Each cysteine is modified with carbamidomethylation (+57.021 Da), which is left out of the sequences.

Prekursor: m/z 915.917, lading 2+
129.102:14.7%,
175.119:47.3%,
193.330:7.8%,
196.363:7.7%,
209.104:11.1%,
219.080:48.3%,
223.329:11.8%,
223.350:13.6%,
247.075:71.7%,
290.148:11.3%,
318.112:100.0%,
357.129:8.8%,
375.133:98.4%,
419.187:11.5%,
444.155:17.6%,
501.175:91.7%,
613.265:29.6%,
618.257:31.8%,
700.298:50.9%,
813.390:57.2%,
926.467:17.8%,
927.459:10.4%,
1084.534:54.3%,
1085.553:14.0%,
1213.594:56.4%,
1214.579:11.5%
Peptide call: (+27.99)-SMAGSGVEGTIISGHEDR
Match confidence: fairly high, 90%
Matched intensity: 89% | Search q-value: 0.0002 | Species: Sordaria macrospora | Stretches of unproven order: S1-M2, S5-V7, G9-T10, G14-H15
Peak labels: 175.119 [y1], 219.080 [a2], 247.075 [b2], 290.148 [y2], 318.112 [b3], 357.129 [b4-H2O], 375.133 [b4], 419.187 [y3], 444.155 [b5-H2O], 501.175 [b6-H2O], 613.265 [y5], 618.257 [b7], 700.298 [y6], 813.390 [y7], 926.467 [y8], 1084.534 [y10], 1213.594 [y11]

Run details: Source species: Sordaria macrospora. Experimental condition: material: mycelium, biotin affinity-enriched proteins; medium: Biomalt maize medium. The peptides result from digestion with trypsin. The instrument in this experiment was Q Exactive HF. Fragment m/z values are singly charged equivalents where a charge could be assigned, and as recorded otherwise.